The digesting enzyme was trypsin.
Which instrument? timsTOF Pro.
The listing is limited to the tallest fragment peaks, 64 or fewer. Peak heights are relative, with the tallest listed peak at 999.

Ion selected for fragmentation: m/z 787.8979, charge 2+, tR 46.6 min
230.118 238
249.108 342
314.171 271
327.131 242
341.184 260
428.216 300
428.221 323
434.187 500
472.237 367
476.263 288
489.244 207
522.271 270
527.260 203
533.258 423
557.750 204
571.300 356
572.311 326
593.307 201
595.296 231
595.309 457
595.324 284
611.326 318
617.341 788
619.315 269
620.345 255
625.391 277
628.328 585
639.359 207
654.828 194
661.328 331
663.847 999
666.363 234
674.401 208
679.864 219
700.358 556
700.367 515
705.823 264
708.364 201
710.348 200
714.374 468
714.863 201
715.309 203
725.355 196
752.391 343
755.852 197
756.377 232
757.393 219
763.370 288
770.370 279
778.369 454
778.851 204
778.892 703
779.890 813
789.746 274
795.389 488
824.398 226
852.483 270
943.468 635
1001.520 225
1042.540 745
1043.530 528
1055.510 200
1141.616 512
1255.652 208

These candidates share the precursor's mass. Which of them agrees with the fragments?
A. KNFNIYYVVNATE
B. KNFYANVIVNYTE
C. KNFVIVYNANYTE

A
For the b and y ions, the match counts are 14 for A, 3 for B and 3 for C.

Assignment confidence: 0.99
Identified fragments: y2+ (249.108), y4+ (434.187), y5+ (533.258), y7+ (795.389), b5+ (617.341), b7+ (943.468), b7++ (472.237), b8+ (1042.540), b9+ (1141.616), b9++ (571.300), b10+ (1255.652), b10++ (628.328), b11++ (663.847), b12++ (714.374), y7-NH3+ (778.369), b6-NH3+ (763.370), b10-H2O++ (619.315), prec-H2O++ (778.892), NFNI internal (489.244)